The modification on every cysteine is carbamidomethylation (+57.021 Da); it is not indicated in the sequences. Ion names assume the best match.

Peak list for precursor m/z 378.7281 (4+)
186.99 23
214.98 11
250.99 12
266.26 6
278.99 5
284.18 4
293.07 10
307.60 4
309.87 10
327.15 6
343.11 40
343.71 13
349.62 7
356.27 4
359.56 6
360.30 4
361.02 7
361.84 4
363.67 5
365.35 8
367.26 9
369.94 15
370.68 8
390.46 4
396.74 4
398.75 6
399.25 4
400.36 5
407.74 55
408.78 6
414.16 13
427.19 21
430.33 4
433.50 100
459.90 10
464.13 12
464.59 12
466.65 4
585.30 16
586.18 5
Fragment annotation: 430.33 = y3; 343.71 = y6^2; 407.74 = y7^2; 464.13 = y8^2; 309.87 = y8^3; 433.50 = y11^3; 214.98 = b2; 293.07 = b5^2; 349.62 = b6^2; 414.16 = b7^2; 186.99 = a2; 585.30 = b5 or y10^2
Potential peptides:
1. DVKIEIEAIAVRR (prob. 0.99)
PTMs: none
Monoisotopic mass: 1510.8831 Da
Bond coverage: 5 of 12
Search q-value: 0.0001
From protein: 2-iminobutanoate/2-iminopropanoate deaminase (ridA, P0AF93)
Position in protein: 116-128
Order not shown by the fragments: D1-V2, K3-E5, A8-A10, V11-R13

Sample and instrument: Sample from Escherichia coli. Recorded for this sample: material: cells. Proteins were subjected to digestion with trypsin. The mass spectrometer was LTQ Orbitrap Elite. Fragment tolerance: 0.5 m/z.